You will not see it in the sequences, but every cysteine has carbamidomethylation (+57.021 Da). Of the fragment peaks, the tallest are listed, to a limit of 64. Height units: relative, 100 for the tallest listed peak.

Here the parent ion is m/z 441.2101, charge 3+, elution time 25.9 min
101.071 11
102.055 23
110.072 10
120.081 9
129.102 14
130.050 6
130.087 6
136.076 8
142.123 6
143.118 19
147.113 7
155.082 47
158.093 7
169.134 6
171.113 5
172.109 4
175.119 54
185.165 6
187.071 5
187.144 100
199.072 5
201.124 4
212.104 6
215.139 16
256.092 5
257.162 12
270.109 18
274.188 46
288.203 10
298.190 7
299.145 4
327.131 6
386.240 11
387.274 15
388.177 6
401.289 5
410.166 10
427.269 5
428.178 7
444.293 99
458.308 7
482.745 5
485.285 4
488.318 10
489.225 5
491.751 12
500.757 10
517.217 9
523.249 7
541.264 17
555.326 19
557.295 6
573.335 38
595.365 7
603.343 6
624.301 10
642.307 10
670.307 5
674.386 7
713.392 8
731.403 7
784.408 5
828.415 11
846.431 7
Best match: [Carbamyl]-RMGESDDSILR 0.35
Fragment annotation:
101.071 11 unknown
102.055 23 immonium E
110.072 10 unknown
120.081 9 unknown
129.102 14 unknown
130.050 6 unknown
130.087 6 unknown
136.076 8 unknown
142.123 6 unknown
143.118 19 unknown
147.113 7 unknown
155.082 47 unknown
158.093 7 y1-NH3
169.134 6 unknown
171.113 5 unknown
172.109 4 unknown
175.119 54 y1
185.165 6 unknown
187.071 5 unknown
187.144 100 unknown
199.072 5 unknown
201.124 4 unknown
212.104 6 unknown
215.139 16 unknown
256.092 5 unknown
257.162 12 unknown
270.109 18 unknown
274.188 46 unknown
288.203 10 y2
298.190 7 unknown
299.145 4 unknown
327.131 6 unknown
386.240 11 unknown
387.274 15 unknown
388.177 6 b3
401.289 5 y3
410.166 10 unknown
427.269 5 unknown
428.178 7 unknown
444.293 99 unknown
458.308 7 unknown
482.745 5 unknown
485.285 4 unknown
488.318 10 y4
489.225 5 a4
491.751 12 unknown
500.757 10 unknown
517.217 9 b4
523.249 7 unknown
541.264 17 unknown
555.326 19 unknown
557.295 6 unknown
573.335 38 unknown
595.365 7 unknown
603.343 6 y5
624.301 10 unknown
642.307 10 unknown
670.307 5 unknown
674.386 7 unknown
713.392 8 unknown
731.403 7 unknown
784.408 5 unknown
828.415 11 unknown
846.431 7 unknown

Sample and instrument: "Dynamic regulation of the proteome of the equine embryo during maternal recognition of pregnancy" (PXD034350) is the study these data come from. Sample origin: Equus caballus. Sample conditions: material: embryo (conceptus). Proteins were cut into peptides with trypsin. The peptide ions were fragmented by HCD; the mass spectrometer was Q Exactive HF.